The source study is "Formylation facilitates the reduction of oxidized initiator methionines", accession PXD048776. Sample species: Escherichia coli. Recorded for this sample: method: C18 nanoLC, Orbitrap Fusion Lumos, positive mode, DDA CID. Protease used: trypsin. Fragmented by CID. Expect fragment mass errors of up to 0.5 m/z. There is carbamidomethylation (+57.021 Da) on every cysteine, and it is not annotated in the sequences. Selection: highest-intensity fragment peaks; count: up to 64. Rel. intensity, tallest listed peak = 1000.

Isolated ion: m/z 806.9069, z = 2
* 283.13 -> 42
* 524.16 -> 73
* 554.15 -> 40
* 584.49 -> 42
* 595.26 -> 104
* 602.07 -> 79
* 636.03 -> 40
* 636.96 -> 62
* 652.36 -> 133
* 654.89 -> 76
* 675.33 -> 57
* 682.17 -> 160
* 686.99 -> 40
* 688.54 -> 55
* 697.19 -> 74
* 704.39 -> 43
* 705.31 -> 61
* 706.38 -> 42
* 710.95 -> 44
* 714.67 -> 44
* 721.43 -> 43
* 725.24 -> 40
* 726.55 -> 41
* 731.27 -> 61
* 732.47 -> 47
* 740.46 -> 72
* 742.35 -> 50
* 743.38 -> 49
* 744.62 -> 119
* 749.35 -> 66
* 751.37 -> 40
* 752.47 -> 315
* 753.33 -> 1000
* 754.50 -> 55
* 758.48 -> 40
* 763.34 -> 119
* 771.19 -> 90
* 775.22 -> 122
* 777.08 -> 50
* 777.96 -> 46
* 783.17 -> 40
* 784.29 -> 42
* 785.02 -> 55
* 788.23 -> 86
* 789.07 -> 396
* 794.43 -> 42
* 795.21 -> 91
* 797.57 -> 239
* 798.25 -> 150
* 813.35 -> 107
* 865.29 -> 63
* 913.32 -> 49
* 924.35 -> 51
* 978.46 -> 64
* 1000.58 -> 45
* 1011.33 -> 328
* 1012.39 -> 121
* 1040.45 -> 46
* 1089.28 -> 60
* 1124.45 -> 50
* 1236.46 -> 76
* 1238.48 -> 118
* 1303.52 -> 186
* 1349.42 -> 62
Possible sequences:
  SSTVNISELSAFTEK | very high, 99%
Chemical formula: C69H113N17O27 | Calculated monoisotopic mass: 1611.7992 Da | Matched intensity: 27% | Cleavages seen: 10 of 14 | Protein match: AsmA family protein YicH (yicH, P31433) | Protein's organism: Escherichia coli | Precursor neutral mass: 1611.799 Da | Cleavage: one end was not made by the enzyme | Stretches of unproven order: S2-V4, T13-K15
Peak assignments: [(524.16, "y4"), (595.26, "y5"), (682.17, "y6"), (795.21, "y7"), (924.35, "y8"), (1011.33, "y9"), (1124.45, "y10"), (1238.48, "y11"), (763.34, "y14++"), (602.07, "b6"), (1089.28, "b11"), (1236.46, "b12"), (913.32, "b9-H2O"), (797.57, "parent-H2O++"), (1012.39, "y9 M+1")]